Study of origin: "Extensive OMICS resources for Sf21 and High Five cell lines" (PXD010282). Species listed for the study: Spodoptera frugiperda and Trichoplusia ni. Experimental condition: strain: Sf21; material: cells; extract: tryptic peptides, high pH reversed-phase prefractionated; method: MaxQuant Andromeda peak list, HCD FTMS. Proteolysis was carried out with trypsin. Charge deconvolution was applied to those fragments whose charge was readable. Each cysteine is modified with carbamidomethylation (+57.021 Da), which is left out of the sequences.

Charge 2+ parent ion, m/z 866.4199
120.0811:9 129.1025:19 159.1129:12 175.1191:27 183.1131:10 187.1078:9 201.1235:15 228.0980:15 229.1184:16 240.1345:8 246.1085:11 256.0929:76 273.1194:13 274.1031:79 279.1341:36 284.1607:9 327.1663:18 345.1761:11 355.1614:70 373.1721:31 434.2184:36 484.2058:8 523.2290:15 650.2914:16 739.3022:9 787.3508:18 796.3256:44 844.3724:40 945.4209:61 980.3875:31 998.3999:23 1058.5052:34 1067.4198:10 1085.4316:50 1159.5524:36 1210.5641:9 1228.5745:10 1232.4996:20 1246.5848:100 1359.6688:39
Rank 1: DGTVISTLTGHTDCVR
Assignment confidence: 0.99
PTMs: only the fixed ones
Molecular formula: C70H118N22O27S
Bond coverage: 11 of 15
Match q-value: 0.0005
Fragment ions:
175.1191: y_1
183.1131: internal TV-H2O
201.1235: internal TV
246.1085: a_3
256.0929: b_3-H2O
274.1031: b_3
345.1761: a_4
355.1614: b_4-H2O
373.1721: b_4
434.2184: y_3
650.2914: y_5
787.3508: y_6
844.3724: y_7
945.4209: y_8
1058.5052: y_9
1159.5524: y_10
1228.5745: y_11-H2O
1246.5848: y_11
1359.6688: y_12